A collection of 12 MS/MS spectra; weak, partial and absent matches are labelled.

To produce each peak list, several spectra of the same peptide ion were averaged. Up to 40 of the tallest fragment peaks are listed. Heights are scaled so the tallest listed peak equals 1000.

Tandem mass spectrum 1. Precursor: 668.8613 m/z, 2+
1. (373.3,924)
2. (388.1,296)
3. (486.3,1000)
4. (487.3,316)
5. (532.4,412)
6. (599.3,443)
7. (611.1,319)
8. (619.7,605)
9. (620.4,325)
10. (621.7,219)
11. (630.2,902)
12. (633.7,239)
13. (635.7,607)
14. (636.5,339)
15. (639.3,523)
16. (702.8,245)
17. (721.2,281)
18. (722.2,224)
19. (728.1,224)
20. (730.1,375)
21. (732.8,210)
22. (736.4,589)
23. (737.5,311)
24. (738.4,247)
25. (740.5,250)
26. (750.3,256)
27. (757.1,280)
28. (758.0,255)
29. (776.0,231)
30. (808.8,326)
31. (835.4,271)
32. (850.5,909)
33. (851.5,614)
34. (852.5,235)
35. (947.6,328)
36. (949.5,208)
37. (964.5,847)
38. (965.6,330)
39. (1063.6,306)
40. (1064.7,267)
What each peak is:
y3	373.3
y4	486.3
y5	599.3
y6	736.4
y7	850.5
y8	949.5
y9	1063.6
y9^2+	532.4
b3	388.1
b6	738.4
b8	964.5
y6 13C	737.5
b8 13C	965.6
Hits:
* C[+57.0215]INVNHILPTR (99%)

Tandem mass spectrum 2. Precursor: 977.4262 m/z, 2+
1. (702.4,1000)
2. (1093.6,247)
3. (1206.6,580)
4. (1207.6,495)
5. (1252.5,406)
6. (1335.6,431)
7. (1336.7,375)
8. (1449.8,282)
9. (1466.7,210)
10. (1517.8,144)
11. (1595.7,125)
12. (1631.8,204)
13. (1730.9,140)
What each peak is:
y6	702.4
y10	1206.6
y11	1335.6
b10	1252.5
y13-98	1517.8
y14-98	1631.8
y10 13C	1207.6
y11 13C	1336.7
Hits:
* HSNS[+79.9663]LENNYINVENAR (60%)
* HS[+79.9663]NSLENNYINVENAR (30%)
Positional isomers that this scan does not fully resolve.

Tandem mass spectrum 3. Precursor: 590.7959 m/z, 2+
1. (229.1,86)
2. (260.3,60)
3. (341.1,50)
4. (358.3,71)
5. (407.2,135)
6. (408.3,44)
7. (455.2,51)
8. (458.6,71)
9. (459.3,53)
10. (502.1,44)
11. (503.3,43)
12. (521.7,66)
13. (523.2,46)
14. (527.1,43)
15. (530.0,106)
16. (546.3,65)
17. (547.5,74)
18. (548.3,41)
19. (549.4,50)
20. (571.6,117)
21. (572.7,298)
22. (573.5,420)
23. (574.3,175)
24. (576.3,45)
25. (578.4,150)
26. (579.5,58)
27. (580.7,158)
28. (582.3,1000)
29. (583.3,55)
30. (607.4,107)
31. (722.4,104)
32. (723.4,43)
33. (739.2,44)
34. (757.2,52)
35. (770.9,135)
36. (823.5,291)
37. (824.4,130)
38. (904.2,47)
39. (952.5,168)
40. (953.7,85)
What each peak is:
y2	260.3
y3	407.2
y5	607.4
y6	722.4
y7	823.5
y8	952.5
b2	229.1
b3	358.3
b4	459.3
b5	574.3
b3-17	341.1
a5	546.3
y3 13C	408.3
y6 13C	723.4
y7 13C	824.4
y8 13C	953.7
Hits:
* NNETDSLFLK (99%)

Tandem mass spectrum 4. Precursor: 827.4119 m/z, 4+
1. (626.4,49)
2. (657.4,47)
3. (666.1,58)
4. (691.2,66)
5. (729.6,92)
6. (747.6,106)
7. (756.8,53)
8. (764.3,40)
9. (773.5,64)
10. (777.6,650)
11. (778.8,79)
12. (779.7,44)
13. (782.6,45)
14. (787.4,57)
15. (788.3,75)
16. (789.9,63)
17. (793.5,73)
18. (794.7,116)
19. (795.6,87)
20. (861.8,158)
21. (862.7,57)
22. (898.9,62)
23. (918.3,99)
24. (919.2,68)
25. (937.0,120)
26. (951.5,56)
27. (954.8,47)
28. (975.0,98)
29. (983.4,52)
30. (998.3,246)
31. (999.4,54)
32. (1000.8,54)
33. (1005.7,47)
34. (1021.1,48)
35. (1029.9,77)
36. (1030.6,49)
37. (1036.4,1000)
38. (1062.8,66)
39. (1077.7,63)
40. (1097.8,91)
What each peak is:
y14^2+	747.6
y16^2+	861.8
y17^2+	918.3
y18^2+	998.3
y20^2+	1097.8
b9-17	983.4
Hits:
* SNPSDLEKEIAQC[+57.0215]LLDIELSSSSDIKTDAK (90%)

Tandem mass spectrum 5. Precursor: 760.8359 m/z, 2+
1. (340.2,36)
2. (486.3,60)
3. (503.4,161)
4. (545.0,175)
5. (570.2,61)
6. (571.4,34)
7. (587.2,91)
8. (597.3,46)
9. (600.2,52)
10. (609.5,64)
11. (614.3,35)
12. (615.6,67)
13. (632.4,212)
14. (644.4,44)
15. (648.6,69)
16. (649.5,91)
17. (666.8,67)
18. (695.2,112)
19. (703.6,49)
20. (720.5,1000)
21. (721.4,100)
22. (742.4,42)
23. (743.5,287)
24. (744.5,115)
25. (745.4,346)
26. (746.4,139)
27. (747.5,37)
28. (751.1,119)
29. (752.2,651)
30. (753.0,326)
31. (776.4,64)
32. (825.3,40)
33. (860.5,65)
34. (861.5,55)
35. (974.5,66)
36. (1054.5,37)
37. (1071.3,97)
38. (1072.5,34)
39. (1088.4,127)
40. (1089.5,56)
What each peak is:
y4	503.4
y5	632.4
y6	745.4
y7	860.5
y8	974.5
y9	1088.4
y9^2+	545.0
y10^2+	609.5
b6	776.4
y4-17	486.3
y5-18	614.3
b5-17	644.4
precursor-18^2+	752.2
y6 13C	746.4
y9 13C	1089.5
Hits:
* [+42.0106]-M[+15.9949]NENNDIENNKK (99%)

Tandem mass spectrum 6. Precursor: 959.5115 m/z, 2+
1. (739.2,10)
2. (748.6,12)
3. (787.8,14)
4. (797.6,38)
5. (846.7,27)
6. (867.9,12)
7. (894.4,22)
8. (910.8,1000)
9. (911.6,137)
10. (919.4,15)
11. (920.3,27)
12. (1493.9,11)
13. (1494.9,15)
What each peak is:
b8	894.4
y14-98	1493.9
precursor-98^2+	910.8
Hits:
* NIVPQVSRDALAQVS[+79.9663]LK (45%)
* NIVPQVS[+79.9663]RDALAQVSLK (15%)
Positional isomers that this scan does not fully resolve.

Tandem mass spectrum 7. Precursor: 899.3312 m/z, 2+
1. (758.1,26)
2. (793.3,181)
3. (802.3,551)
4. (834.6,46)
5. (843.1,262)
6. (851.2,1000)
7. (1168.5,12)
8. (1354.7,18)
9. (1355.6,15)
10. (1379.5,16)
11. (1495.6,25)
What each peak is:
y10-98	1168.5
y13-98^2+	793.3
Hits:
* NYS[+79.9663]SKQHEMLDS[+79.9663]QA (20%)
* NYSS[+79.9663]KQHEMLDS[+79.9663]QA (15%)
* NY[+79.9663]SSKQHEMLDS[+79.9663]QA (10%)
* NYS[+79.9663]S[+79.9663]KQHEMLDSQA (5%)
Positional isomers that this scan does not fully resolve.

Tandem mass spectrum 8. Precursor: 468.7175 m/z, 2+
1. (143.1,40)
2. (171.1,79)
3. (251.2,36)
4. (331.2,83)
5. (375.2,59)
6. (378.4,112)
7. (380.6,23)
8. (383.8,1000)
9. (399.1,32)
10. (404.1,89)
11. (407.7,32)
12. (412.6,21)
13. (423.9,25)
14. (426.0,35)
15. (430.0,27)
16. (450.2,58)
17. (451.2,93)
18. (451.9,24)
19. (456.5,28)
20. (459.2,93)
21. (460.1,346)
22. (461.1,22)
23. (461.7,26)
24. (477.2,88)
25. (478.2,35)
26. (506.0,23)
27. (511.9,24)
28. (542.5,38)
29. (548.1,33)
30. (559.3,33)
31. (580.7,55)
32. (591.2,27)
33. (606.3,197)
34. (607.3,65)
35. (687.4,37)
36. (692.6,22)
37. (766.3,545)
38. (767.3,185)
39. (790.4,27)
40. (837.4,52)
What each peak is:
y3	378.4
y4	477.2
y5	606.3
y6	766.3
y6^2+	383.8
y7	837.4
b2	171.1
b3	331.2
b5	559.3
b7	790.4
a2	143.1
y4 13C	478.2
y5 13C	607.3
y6 13C	767.3
Hits:
* VAC[+57.0215]EVC[+57.0215]AK (99%)

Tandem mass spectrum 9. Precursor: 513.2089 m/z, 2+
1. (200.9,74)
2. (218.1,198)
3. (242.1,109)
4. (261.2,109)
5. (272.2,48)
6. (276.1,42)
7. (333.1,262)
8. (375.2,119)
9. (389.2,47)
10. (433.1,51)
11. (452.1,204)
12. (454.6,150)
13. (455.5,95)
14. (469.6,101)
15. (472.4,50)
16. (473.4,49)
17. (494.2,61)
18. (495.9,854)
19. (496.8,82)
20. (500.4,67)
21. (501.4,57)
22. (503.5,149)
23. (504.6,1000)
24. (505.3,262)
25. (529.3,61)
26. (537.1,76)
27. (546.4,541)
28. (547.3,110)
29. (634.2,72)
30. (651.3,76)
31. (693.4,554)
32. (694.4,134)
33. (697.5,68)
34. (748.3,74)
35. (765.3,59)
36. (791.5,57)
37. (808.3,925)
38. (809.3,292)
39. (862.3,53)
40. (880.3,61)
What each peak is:
y2	261.2
y3	375.2
y5	546.4
y6	693.4
y7	808.3
b2	218.1
b3	333.1
b5	537.1
b6	651.3
b7	765.3
y5-17	529.3
b6-17	634.2
b7-17	748.3
b8-17	862.3
precursor-18^2+	504.6
y5 13C	547.3
y6 13C	694.4
y7 13C	809.3
Hits:
* GC[+57.0215]DFGNNNK (99%)

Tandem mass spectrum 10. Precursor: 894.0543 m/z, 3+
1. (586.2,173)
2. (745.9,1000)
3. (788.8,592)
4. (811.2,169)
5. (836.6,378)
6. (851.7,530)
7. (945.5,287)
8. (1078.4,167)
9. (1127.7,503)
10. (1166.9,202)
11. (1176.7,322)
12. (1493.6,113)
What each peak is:
y8	945.5
b14^2+	811.2
y19-18^2+ or y19-17^2+	1078.4
Hits:
* S[+79.9663]NEPHTETNSSIDKDDVNKNNNK (20%)
* SNEPHTETNSS[+79.9663]IDKDDVNKNNNK (15%)
* SNEPHTETNS[+79.9663]SIDKDDVNKNNNK (10%)
* SNEPHT[+79.9663]ETNSSIDKDDVNKNNNK (10%)
Positional isomers that this scan does not fully resolve.

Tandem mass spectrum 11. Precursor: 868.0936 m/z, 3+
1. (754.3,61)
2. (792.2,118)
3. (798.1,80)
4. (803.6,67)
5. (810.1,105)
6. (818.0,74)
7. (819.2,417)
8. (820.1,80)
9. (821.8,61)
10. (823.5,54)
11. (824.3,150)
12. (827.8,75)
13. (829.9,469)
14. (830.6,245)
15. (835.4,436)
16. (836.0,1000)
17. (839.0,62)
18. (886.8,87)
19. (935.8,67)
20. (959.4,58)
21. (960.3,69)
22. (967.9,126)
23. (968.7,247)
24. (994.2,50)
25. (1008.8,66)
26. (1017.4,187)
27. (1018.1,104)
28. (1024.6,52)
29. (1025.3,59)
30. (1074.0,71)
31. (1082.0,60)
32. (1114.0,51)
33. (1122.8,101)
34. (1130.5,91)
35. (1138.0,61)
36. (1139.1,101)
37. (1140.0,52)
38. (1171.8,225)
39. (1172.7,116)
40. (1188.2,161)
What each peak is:
y16^2+	1017.4
y18^2+	1130.5
y19^2+	1188.2
b19^2+	1171.8
y14-98^2+	829.9
y15-98^2+	886.8
y16-98^2+	967.9
y17-98^2+	1024.6
y19-98^2+	1139.1
b14-98^2+	823.5
b19-98^2+	1122.8
precursor-98^3+	835.4
Hits:
* INDNIYILNHQTHS[+79.9663]EIKIDNK (65%)
* INDNIYILNHQT[+79.9663]HSEIKIDNK (35%)
Positional isomers that this scan does not fully resolve.

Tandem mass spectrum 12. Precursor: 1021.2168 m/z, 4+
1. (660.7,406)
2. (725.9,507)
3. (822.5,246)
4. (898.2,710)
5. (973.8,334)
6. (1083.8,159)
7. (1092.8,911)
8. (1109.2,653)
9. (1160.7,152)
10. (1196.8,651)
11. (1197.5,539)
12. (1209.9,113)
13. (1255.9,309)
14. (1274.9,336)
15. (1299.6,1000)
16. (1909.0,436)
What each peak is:
y18^3+	725.9
y32^3+	1299.6
b7	822.5
b15^2+	898.2
y25-98^3+	973.8
y28-98^3+	1092.8
b32^3+ or y22-98^2+	1274.9
Hits:
* DALDFFIEDELKNDEIPLIEKS[+79.9663]DDS[+79.9663]EGNDKIINK (60%)

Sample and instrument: Biological source: Plasmodium falciparum. Fragmentation: CID. MS2 resolution: low (0.5 m/z tolerance).